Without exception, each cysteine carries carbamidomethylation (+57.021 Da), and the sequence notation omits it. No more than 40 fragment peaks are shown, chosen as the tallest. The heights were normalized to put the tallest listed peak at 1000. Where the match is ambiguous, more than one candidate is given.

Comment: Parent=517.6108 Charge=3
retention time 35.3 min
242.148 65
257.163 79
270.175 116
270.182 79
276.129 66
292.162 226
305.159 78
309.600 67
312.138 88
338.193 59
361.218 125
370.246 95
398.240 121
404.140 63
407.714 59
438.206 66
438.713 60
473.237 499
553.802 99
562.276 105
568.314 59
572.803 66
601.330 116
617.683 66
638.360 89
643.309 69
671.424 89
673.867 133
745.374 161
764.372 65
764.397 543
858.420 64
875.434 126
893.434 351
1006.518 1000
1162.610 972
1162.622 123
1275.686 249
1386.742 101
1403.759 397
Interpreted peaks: y4+ (473.237) | y5+ (601.330) | y6+ (764.397) | y7+ (893.434) | y8+ (1006.518) | y10+ (1162.610) | y11+ (1275.686) | y11++ (638.360) | y12++ (673.867) | y13+ (1403.759) | b3+ (276.129) | y5-H2O++ (292.162) | y7-H2O+ (875.434) | y7-NH3++ (438.713) | y10-H2O++ (572.803) | y13-NH3+ (1386.742) | internal-GAI (242.148) | internal-IGV (270.182)
Interpretation: FGAIGVLEYKPNDK - confident
Monoisotopic mass: 1549.8140 Da; Error: -2.2 ppm; Share of listed intensity explained: 73%; Bond coverage: 9 of 13; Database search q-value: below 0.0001; From protein: TonB-dependent maltose outer membrane transporter malA (malA, A0A0H3C8W8); Position in protein: 270-283; Measured neutral mass: 1549.811 Da

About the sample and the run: The sample comes from Caulobacter vibrioides NA1000. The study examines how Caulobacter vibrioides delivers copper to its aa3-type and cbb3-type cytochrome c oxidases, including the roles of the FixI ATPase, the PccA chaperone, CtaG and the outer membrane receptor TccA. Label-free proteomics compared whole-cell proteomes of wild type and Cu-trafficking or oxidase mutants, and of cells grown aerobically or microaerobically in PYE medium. Digestion: trypsin. MS/MS acquired on timsTOF Pro.